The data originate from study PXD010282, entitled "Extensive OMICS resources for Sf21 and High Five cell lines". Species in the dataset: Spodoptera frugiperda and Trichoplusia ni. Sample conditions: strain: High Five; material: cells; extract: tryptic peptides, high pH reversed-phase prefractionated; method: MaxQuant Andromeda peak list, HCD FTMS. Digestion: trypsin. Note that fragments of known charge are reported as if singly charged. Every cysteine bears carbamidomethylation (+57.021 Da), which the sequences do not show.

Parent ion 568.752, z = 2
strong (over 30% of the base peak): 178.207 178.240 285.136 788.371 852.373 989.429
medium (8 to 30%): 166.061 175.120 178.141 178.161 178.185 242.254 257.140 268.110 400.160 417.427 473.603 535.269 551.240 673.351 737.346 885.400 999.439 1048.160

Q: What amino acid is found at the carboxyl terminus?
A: R = arginine.

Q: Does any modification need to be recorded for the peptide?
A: Yes. Modification list: oxidation on M8.

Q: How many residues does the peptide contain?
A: Residue count: 10.

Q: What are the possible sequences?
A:
1) FHDAMAAM[Oxidation]AR [90%]
2) FHDAM[Oxidation]AAMAR [10%]
The fragments leave the site open.

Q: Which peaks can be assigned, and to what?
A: 175.120 -> y1, 257.140 -> a2, 285.136 -> b2, 400.160 -> b3, 535.269 -> y5, 673.351 -> y7-64, 737.346 -> y7, 788.371 -> y8-64, 852.373 -> y8, 989.429 -> y9

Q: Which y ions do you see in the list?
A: y1, y5, y7, y8 and y9.

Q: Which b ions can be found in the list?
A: b2 and b3.